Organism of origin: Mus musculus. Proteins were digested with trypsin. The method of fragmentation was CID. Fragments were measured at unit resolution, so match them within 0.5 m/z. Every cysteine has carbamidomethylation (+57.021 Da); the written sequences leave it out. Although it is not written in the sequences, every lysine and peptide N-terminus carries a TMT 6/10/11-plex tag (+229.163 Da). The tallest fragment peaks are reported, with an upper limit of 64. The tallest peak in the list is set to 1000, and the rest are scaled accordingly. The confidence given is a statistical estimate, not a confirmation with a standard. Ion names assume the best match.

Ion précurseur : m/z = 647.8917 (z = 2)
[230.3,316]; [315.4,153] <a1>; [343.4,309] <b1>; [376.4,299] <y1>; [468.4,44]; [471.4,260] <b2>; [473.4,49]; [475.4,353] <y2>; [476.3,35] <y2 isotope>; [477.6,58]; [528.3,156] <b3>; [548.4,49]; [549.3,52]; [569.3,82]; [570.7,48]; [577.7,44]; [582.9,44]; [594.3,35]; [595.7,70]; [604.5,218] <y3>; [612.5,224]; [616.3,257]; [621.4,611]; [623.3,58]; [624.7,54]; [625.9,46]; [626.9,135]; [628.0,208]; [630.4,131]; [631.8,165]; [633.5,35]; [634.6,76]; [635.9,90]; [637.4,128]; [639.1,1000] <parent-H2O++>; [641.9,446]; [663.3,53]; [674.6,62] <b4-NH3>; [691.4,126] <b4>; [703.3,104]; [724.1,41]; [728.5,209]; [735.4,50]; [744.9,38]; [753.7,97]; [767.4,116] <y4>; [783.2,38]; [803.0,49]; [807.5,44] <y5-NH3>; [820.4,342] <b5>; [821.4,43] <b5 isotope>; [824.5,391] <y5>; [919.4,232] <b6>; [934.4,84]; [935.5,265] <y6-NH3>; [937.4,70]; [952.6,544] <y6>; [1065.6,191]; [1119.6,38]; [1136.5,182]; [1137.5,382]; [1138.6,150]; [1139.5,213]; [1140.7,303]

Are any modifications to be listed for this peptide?
Negative.

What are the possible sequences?
IQGYEVK, probability 99%

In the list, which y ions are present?
y1, y2, y3, y4, y5 and y6.

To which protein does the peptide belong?
Contactin-4 (Cntn4, Q69Z26), residues 833 to 839.

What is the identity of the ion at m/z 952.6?
Assignment for m/z 952.6: y6, i.e. the last 6 residues (QGYEVK), charge 1+.

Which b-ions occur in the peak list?
b1, b2, b3, b4, b5 and b6.